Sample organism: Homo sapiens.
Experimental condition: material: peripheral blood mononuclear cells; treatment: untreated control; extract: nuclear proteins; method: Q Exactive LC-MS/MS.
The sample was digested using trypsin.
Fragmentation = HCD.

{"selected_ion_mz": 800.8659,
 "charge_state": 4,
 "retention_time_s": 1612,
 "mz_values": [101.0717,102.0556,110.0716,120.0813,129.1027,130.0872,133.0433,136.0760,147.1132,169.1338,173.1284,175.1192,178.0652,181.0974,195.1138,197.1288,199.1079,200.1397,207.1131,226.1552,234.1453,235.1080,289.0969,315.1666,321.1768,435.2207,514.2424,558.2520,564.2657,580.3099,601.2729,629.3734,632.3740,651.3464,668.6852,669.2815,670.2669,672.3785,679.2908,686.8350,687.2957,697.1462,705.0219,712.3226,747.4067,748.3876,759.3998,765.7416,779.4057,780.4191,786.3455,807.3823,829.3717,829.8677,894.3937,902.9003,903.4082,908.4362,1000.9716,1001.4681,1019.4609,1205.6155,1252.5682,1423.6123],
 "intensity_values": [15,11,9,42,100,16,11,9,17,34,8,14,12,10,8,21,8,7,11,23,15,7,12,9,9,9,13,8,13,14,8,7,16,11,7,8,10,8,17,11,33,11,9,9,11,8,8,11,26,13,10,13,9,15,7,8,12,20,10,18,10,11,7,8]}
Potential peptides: {"KADNEEPKC(cam)QPVFSFGNSEQTKDENSSK": "99%"}
Modifications: carbamidomethylation on C9; Theoretical neutral mass: 3199.4364 Da; Explained intensity: 56%; Backbone bonds with an ion: 17 of 27; Protein: Nuclear pore complex protein Nup153 (NUP153, P49790); Location: 1121-1148; Protein's organism: Homo sapiens; Order not shown by the fragments: K1-A2, N4-E5, P7-Q10, P11-V12, S14-F15, G16-N17, S18-Q20
Assignments: 147.1132 (y1) | 234.1453 (y2) | 321.1768 (y3) | 435.2207 (y4) | 564.2657 (y5) | 679.2908 (y6) | 807.3823 (y7) | 908.4362 (y8) | 1252.5682 (y11) | 712.3226 (y13++) | 829.3717 (y15++) | 902.9003 (y16++) | 1000.9716 (y18++) | 200.1397 (b2) | 315.1666 (b3) | 558.2520 (b5) | 687.2957 (b6) | 129.1027 (y1-H2O) | 130.0872 (y1-NH3) | 1019.4609 (y9-NH3) | 894.3937 (y16-NH3++) | 669.2815 (b6-H2O) | 670.2669 (b6-NH3) | 514.2424 (int. PKC(cam)Q) | 101.0717 (Imm-Q) | 102.0556 (Imm-E) | 120.0813 (Imm-F) | 133.0433 (Imm-C(cam)) | 829.8677 (y15++ iso1) | 903.4082 (y16++ iso1) | 1001.4681 (y18++ iso1)